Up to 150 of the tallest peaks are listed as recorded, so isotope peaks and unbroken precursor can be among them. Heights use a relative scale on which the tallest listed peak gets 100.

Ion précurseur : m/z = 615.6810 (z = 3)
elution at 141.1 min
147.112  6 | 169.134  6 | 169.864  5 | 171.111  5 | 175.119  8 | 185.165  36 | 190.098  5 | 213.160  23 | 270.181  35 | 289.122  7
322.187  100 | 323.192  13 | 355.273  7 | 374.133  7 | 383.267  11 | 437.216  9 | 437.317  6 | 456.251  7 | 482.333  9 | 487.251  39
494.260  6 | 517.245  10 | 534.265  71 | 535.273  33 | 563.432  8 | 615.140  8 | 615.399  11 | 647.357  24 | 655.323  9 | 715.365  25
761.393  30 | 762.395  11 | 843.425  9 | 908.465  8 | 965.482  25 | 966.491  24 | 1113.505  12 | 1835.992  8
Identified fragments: 175.119 (y1), 322.187 (y2), 437.216 (y3), 534.265 (y4), 761.393 (y6), 908.465 (y7), 965.482 (y8), 213.160 (b2), 270.181 (b3), 383.267 (b4), 482.333 (b5), 517.245 (y4-NH3), 185.165 (a2), 171.111 (internal GL), 323.192 (y2 isotope), 535.273 (y4 isotope), 762.395 (y6 isotope), 966.491 (y8 isotope)
Ranked matches:
1. LVGLVLADVGFNLPDFR (confidence 99%)
PTMs: none
Elemental formula: C87H137N21O23
Monoisotopic mass: 1844.0196 Da
Precursor mass error: +0.8 ppm
Matched intensity: 68%
Bond coverage: 11 of 16
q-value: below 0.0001
From protein: Replication restart protein PriA (priA, A0A1Z3N3Z9)
Protein positions: 496-512

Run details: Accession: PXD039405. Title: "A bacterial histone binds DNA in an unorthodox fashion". The sample: organism: Bdellovibrio bacteriovorus; material: cells; extract: whole cell extract; method: Q Exactive, HCD, 120 min gradient. The protease here was trypsin. Fragmentation method: HCD.